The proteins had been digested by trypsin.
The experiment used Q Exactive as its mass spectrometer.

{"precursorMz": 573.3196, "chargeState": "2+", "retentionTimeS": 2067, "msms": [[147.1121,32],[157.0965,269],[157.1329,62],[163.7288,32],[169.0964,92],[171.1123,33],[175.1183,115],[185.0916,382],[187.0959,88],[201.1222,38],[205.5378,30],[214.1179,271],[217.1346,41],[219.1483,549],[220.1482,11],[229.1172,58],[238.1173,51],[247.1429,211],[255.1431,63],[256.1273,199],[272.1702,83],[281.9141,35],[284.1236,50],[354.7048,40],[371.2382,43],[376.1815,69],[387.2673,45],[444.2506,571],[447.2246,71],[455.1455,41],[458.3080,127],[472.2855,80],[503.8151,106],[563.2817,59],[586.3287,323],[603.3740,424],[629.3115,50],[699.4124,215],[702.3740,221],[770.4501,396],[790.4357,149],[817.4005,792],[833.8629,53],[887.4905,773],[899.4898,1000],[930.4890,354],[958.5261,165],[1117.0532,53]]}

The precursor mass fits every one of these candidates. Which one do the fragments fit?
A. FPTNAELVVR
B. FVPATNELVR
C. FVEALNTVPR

C, sequence FVEALNTVPR.

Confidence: confident
Ion assignments:
m/z 175.12: y1
m/z 272.17: y2
m/z 371.24: y3
m/z 472.29: y4
m/z 586.33: y5
m/z 699.41: y6
m/z 770.45: y7
m/z 899.49: y8
m/z 247.14: b2
m/z 376.18: b3
m/z 447.22: b4
m/z 255.14: y2-NH3
m/z 219.15: a2